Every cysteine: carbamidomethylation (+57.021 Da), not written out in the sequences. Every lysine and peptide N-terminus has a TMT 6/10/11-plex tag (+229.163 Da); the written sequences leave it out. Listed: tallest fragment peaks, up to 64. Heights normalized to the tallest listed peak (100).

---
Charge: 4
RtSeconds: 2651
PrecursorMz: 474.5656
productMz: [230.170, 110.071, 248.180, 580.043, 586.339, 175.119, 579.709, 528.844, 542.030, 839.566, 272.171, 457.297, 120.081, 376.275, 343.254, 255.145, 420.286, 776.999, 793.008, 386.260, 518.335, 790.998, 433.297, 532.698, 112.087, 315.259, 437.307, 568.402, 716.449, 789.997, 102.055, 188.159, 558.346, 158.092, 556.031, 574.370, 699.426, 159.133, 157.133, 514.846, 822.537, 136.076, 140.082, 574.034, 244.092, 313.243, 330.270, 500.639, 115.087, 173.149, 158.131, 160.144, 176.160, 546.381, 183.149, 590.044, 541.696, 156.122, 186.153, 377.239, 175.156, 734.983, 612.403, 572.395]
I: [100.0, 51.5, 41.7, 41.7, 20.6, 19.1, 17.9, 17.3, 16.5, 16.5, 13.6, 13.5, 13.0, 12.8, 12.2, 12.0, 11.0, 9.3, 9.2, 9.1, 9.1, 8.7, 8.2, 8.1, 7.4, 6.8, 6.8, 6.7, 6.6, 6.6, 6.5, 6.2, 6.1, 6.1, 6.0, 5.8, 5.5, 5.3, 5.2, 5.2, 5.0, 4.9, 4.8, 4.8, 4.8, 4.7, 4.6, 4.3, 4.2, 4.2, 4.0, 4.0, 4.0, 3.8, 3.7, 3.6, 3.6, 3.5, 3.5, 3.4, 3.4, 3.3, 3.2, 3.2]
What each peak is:
175.119	y1 +R
272.171	y2 +P
839.566	y5 +PLK
420.286	y5(2+)
437.307	y7(3+) +LK
776.999	y9(2+) +NE
518.335	y9(3+)
343.254	b1 +I
457.297	b2 +N
586.339	b3 +E
699.426	b4 +L
528.844	b5(2+) +K
542.030	b8(3+) +PLK
158.092	y1-17
255.145	y2-17
612.403	y3-17
822.537	y5-17
315.259	a1
558.346	a3
568.402	LKP internal
102.055	Imm-E
112.087	Imm-R-17
230.170	whole tag
Suggested sequence: INELKPLKPR (0.99)
Modified residues: only the fixed ones
Monoisotopic mass: 1894.2336 Da
Protein: Neutral alpha-glucosidase AB (GANAB, I3JCS3)

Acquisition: The sample under study is from Oreochromis niloticus niloticus. Nile tilapia were infected with a virulent Streptococcus agalactiae strain (HN016) or its attenuated passage-derived strain (YM001), alongside uninfected controls, to study how the pathogen causes acute meningitis. Host tissues were analysed by TMT-labelled quantitative proteomics with high-pH peptide fractionation. Sample conditions: fraction: 10. enzyme=trypsin. MS/MS on Q Exactive, fragmentation by HCD.